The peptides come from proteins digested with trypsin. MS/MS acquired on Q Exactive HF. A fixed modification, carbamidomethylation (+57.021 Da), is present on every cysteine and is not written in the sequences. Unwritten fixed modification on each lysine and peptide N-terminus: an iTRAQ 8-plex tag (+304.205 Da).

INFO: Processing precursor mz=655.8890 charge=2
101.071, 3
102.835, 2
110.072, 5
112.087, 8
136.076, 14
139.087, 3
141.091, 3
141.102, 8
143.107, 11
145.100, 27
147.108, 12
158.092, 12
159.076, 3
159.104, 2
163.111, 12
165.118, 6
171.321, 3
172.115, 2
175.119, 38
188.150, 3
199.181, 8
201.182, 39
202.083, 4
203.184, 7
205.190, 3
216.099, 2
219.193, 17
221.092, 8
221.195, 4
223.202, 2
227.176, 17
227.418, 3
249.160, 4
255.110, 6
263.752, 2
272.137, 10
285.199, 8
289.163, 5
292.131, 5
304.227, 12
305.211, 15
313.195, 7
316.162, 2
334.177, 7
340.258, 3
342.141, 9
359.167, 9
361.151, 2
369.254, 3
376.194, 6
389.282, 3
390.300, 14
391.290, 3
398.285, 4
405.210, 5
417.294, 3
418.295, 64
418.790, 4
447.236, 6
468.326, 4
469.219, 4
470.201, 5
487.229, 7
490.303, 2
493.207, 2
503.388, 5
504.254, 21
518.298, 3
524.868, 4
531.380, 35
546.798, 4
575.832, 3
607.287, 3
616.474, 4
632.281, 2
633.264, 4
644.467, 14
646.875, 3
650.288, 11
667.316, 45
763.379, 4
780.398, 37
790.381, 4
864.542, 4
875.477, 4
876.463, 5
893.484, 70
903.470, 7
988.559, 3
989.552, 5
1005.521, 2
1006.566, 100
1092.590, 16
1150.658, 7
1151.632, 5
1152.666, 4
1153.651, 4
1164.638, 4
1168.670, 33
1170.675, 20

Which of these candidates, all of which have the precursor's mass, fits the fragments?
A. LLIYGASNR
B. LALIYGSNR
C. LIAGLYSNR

The answer is A. Matched b and y fragment ions: 12 for A, 5 for B and 7 for C.

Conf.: almost certain
Peak annotations: imm(R-NH3) 112.087, imm(Y) 136.076, y(1)-NH3 158.092, internal-AS 159.076, y(1) 175.119, internal-LI-CO 199.181, internal-SN 202.083, internal-GAS 216.099, internal-YG 221.092, internal-LI 227.176, y(2)-NH3 272.137, y(2) 289.163, internal-YGA 292.131, intact tag 305.211, internal-IYG 334.177, y(3)-NH3 359.167, y(3) 376.194, a(1) 390.300, internal-IYGA 405.210, b(1) 418.295, y(4) 447.236, y(5)-NH3 487.229, a(2) 503.388, y(5) 504.254, b(2) 531.380, a(3) 616.474, b(3) 644.467, y(6)-NH3 650.288, y(6) 667.316, y(7)-NH3 763.379, y(7) 780.398, b(5) 864.542, y(8)-H2O 875.477, y(8)-NH3 876.463, y(8) 893.484